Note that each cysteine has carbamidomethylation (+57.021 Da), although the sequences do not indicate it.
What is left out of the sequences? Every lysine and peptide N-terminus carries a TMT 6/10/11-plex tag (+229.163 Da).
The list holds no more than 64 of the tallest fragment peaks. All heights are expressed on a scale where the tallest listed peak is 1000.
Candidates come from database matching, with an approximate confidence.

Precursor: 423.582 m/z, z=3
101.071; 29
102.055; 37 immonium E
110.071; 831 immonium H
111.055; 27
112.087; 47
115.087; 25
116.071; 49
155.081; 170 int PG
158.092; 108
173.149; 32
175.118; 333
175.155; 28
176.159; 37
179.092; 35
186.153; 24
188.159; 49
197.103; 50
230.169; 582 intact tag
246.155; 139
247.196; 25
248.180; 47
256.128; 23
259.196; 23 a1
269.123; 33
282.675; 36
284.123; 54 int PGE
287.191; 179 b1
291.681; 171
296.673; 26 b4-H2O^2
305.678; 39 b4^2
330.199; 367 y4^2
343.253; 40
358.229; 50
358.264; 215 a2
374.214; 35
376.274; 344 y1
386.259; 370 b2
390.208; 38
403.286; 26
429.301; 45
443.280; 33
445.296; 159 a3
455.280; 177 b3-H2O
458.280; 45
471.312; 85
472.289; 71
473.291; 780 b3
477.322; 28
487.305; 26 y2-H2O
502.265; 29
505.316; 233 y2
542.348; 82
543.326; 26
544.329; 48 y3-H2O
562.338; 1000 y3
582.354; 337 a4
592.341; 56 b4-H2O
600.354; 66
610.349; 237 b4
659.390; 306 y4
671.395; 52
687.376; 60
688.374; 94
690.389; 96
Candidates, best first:
  GVSHPGEK (prob. 99%)
Elemental formula: C50[13C]8H95N13[15N]2O16
Calculated mass: 1267.7290 Da
Bond coverage: 7 of 7
Protein: Leucine-rich repeat flightless-interacting protein 1 (Lrrfip1, Q3UZ39)
Residues whose order the peaks leave open: none

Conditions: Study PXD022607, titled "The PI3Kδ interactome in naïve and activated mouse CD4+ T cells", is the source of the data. This one is from Mus musculus. Recorded for this sample: material: CD4+ T cell blasts; extract: streptavidin affinity purification; mixed: p110δ-AviTag vs control pull-down, unstimulated vs TCR-stimulated. Proteins were proteolysed with trypsin. The instrument was Q Exactive Plus, and the fragmentation method was HCD.